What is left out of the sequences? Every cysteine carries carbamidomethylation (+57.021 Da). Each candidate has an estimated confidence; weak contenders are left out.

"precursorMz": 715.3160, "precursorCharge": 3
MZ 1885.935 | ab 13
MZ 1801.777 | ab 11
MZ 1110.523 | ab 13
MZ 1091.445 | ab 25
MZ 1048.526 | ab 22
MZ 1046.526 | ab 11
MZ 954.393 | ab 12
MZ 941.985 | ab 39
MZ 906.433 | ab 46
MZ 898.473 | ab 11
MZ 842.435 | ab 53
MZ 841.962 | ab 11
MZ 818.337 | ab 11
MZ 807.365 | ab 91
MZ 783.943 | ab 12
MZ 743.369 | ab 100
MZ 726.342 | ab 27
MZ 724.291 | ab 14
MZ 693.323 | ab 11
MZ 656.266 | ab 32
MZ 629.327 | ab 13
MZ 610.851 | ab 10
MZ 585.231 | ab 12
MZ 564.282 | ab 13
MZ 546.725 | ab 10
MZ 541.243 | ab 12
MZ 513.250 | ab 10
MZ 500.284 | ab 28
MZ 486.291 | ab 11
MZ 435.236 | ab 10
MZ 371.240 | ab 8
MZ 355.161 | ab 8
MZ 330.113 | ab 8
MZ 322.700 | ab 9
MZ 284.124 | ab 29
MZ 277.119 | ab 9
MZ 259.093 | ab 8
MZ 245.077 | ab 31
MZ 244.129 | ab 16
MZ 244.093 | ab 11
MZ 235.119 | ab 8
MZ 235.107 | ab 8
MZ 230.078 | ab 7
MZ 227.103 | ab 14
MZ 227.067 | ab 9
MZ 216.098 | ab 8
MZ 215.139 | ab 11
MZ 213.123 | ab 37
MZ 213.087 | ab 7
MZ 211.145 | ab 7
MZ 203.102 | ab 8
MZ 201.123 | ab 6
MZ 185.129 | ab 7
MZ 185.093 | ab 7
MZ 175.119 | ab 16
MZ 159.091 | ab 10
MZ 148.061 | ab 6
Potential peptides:
1. APDAWDYSQGFVNEEM(ox)IR [99%]
Modifications: oxidation on M16; Chemical formula: C94H134N24O32S; Monoisotopic mass: 2142.9317 Da; Precursor error: -2.6 ppm; Backbone bonds with an ion: 12 of 17; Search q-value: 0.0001; Protein: NADH-cytochrome b5 reductase 3 (Cyb5r3, Q9DCN2); Residues: 242-259; Species: Mus musculus; Precursor neutral mass: 2142.926 Da; Residues the ladder does not order: A1-D3, Y7-Q9, M16-I17
Interpreted peaks: 743.369 = y6-CH4SO | 807.365 = y6 | 842.435 = y7-CH4SO | 906.433 = y7 | 656.266 = b6 | 284.124 = b3 | 500.284 = y4-CH4SO | 1091.445 = b10 | 175.119 = y1 | 629.327 = y5-CH4SO | 564.282 = y4 | 1110.523 = y9 | 585.231 = int. PDAWD | 541.243 = b5 | 693.323 = y5 | 1046.526 = y9-CH4SO | 435.236 = y3 | 159.091 = imm W | 371.240 = y3-CH4SO | 355.161 = b4

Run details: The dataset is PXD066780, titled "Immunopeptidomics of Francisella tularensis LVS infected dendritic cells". These peptides were analyzed without prior protease digestion. Tandem mass spectra were obtained on Q Exactive.